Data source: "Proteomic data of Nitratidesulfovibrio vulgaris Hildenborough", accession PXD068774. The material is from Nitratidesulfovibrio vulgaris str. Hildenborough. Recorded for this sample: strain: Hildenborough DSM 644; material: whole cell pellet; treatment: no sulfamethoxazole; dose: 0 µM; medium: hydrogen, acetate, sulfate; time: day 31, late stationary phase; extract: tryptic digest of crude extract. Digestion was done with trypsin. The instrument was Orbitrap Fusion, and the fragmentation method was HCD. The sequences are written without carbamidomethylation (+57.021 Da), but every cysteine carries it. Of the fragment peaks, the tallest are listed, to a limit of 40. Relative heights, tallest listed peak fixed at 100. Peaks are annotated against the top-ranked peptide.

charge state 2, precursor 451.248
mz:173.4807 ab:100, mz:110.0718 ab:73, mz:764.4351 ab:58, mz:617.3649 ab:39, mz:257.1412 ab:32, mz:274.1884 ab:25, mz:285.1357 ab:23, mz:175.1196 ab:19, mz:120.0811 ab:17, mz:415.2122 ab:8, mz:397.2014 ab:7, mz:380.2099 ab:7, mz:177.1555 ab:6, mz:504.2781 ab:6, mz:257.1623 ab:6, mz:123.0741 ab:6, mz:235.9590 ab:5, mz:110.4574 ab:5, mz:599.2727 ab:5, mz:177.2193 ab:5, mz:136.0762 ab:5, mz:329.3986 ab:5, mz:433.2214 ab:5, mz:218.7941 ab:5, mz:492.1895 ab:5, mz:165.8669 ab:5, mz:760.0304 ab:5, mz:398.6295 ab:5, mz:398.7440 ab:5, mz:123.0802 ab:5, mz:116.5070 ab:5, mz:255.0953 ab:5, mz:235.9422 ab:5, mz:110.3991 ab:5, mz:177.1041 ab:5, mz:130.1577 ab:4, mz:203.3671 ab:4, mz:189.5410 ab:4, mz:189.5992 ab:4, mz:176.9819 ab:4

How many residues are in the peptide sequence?
Length: 7 residues.

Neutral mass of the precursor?
The calculation (m/z − 1.00728) × 2 returns 900.481 Da.

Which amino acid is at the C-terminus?
That is arginine (R).

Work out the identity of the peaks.
H immonium (110.07) | F immonium (120.08) | y1 (175.12) | a2 (257.14) | y2-NH3 (257.16) | y2 (274.19) | b2 (285.14) | b3-H2O (380.21) | y4 (504.28) | y5 (617.36) | y6 (764.44)

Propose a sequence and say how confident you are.
HFLTEVR
ID confidence: 0.99
Not ruled out: none in contention

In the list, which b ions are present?
b2.

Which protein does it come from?
Iron-sulfur cluster carrier protein (DVU_2109, Q72A88), residues 175 to 181.

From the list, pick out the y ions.
y1, y2, y4, y5 and y6.